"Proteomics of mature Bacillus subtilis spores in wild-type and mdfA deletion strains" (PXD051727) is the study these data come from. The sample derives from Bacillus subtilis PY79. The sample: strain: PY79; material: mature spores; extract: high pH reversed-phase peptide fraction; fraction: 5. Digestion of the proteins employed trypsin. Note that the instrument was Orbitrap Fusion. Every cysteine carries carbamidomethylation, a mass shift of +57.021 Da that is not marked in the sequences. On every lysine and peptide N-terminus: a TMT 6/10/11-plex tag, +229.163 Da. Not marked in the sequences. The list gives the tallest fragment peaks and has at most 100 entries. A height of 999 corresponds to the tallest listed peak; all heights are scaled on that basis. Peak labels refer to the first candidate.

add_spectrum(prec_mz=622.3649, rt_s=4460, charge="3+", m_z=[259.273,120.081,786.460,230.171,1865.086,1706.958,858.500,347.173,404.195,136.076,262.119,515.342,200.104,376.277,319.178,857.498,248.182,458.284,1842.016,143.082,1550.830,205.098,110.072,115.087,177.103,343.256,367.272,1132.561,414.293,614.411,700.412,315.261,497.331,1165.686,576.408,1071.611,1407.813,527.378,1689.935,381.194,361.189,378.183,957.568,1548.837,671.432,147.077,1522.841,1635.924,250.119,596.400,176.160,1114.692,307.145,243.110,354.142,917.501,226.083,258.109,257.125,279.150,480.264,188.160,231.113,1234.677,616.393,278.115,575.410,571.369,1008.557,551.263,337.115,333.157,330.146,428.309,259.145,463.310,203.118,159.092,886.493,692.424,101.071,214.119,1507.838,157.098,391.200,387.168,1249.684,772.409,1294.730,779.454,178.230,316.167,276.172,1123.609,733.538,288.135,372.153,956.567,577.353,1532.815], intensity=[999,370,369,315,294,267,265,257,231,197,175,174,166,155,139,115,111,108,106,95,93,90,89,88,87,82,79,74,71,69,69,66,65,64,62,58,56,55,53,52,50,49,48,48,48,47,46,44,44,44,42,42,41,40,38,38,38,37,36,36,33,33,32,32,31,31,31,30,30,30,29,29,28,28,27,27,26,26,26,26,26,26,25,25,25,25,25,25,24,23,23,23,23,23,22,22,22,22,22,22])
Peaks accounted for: 376.277 y1, 733.538 y2, 367.272 y2^2+, 1165.686 y5, 1294.730 y6, 1407.813 y7, 1522.841 y8, 343.256 b1, 458.284 b2, 571.369 b3, 700.412 b4, 886.493 b5, 1132.561 b7, 315.261 a1, 858.500 a5, 1865.086 p, 159.092 imm(W), 230.171 whole tag
Putative IDs:
  LDIEWMDKK (highly likely)
Theoretical neutral mass: 1864.0737 Da | Explained intensity: 22% | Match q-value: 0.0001 | Organism: Bacillus subtilis | Residues the ladder does not order: M6-D7
Looks chimeric with: IATVGDAVNYIQNQQ (3+), giving 147.077 y1, 414.293 b2, 515.342 b3, 614.411 b4, 671.432 b5, 786.460 b6, 857.498 b7, 956.567 b8